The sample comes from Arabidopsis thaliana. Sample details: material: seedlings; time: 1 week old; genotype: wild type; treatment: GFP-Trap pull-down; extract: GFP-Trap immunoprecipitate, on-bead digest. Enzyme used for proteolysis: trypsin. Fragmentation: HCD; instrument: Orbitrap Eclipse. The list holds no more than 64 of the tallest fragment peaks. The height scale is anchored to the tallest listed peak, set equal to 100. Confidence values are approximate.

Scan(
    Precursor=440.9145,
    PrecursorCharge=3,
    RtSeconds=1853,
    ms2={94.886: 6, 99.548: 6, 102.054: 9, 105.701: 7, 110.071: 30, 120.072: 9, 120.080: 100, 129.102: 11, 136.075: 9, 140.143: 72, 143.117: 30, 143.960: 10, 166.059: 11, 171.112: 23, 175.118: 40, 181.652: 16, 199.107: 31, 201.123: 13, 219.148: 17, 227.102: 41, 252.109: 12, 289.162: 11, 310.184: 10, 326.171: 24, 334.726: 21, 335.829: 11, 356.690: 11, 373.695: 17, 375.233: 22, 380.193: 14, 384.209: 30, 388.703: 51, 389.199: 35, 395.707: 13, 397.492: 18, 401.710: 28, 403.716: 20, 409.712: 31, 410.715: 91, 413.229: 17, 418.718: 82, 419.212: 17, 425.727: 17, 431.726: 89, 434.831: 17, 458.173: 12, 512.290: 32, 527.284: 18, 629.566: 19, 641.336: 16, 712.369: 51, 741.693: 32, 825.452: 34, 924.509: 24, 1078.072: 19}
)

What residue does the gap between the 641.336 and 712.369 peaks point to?
The distance between the peaks is 71.033, which fits the residue mass of alanine (A), 71.037.

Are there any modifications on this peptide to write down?
The answer is no.

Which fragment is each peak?
175.118 = y1 | 375.233 = y3 | 512.290 = y4 | 641.336 = y5 | 712.369 = y6 | 356.690 = y6²⁺ | 825.452 = y7 | 413.229 = y7²⁺ | 527.284 = y9²⁺ | 384.209 = y10³⁺ | 171.112 = b2 | 143.117 = a2 | 326.171 = PEV internal | 102.054 = immonium E | 110.071 = immonium H

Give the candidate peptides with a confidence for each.
VAPEVIAEHTVR
Probability: 0.99